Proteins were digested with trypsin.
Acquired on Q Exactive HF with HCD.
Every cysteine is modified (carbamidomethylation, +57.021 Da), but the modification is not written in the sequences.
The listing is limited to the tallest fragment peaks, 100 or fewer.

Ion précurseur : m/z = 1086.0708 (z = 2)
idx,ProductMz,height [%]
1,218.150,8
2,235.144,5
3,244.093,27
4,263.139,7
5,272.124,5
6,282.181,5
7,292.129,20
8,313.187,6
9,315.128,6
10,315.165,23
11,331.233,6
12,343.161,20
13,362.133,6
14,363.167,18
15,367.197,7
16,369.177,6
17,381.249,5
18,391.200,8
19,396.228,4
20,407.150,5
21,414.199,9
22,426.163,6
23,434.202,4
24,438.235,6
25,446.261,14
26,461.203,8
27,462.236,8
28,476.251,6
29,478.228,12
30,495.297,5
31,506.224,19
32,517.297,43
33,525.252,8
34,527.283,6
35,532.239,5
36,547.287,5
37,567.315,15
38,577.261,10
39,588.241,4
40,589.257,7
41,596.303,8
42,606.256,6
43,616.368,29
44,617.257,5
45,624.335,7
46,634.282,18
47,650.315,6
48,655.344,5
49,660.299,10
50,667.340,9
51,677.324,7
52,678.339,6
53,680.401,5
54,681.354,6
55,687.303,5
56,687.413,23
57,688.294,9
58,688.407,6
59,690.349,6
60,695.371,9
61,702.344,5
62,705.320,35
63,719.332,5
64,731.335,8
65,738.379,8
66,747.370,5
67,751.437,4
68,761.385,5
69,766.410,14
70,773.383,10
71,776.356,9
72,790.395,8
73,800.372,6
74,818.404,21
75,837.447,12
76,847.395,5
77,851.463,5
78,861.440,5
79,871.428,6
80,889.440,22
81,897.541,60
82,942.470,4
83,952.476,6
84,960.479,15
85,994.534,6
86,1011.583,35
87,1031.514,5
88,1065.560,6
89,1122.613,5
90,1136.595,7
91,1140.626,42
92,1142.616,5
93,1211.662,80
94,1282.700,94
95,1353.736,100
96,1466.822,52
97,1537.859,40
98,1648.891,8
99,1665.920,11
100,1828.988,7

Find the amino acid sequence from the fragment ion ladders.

The precursor sits at m/z 1086.0708 with charge 2+, so the neutral mass is 2170.127 Da.

y-ion ladder, read starting at the C-terminus, from H2O plus a proton (19.018):
y2 218.150: +199.132 = a gap consistent with A + K
y3 331.233: +113.083 = L/I
y4 446.261: +115.028 = D
y5 517.297: +71.036 = A
y6 616.368: +99.071 = V
y? 897.541: +281.173 = a gap, left open
y? 1011.583: +114.042 = N
y? 1140.626: +129.043 = E
y? 1211.662: +71.036 = A
y? 1282.700: +71.038 = A
y? 1353.736: +71.036 = A
y? 1466.822: +113.086 = L/I
y? 1537.859: +71.037 = A
y? 1665.920: +128.061 = Q
y? 1828.988: +163.068 = Y
Gap between the last y ion and the whole peptide (MH+): 342.15 = a gap, left open

Reading from the N-terminal end, the b series starts at a proton (1.007):
b? 244.093: +243.086 = a gap consistent with D + Q, or E + N, or G + W
b? 343.161: +99.068 = V
b? 506.224: +163.063 = Y
b? 634.282: +128.058 = Q
b? 705.320: +71.038 = A
b? 818.404: +113.084 = L/I
b? 889.440: +71.036 = A
b? 960.479: +71.039 = A
b? 1031.514: +71.035 = A

So far the sequence reads [243.086]VYQALAAAEN[281.173]VADL[199.132], with masses in place of the unread parts. Mass does not tell L from I, so L stands for either.

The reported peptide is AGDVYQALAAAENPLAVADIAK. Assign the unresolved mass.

243.086: AGD, 243.086 by calculation
281.173: PLA, 281.174 by calculation
199.132: AK, 199.132 by calculation
Calculated mass 2170.127 Da; observed 2170.127 Da.

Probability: 99%
Interpreted peaks: 218.150 (y_2), 331.233 (y_3), 446.261 (y_4), 517.297 (y_5), 616.368 (y_6), 897.541 (y_9), 1011.583 (y_10), 1140.626 (y_11), 1211.662 (y_12), 1282.700 (y_13), 1353.736 (y_14), 1466.822 (y_15), 1537.859 (y_16), 1665.920 (y_17), 1828.988 (y_18), 244.093 (b_3), 343.161 (b_4), 506.224 (b_5), 634.282 (b_6), 705.320 (b_7), 818.404 (b_8), 889.440 (b_9), 960.479 (b_10), 1031.514 (b_11), 1122.613 (y_11-H2O), 1648.891 (y_17-NH3), 617.257 (b_6-NH3), 687.303 (b_7-H2O), 688.294 (b_7-NH3), 871.428 (b_9-H2O), 942.470 (b_10-H2O), 315.165 (a_4), 478.228 (a_5), 677.324 (a_7), 235.144 (int VY-CO), 263.139 (int VY), 272.124 (int GDV), 282.181 (int PLA), 292.129 (int YQ), 313.187 (int QAL), 315.128 (int AEN), 363.167 (int YQA), 381.249 (int PLAV), 391.200 (int VYQ), 462.236 (int VYQA), 476.251 (int YQAL), 567.315 (int PLAVAD)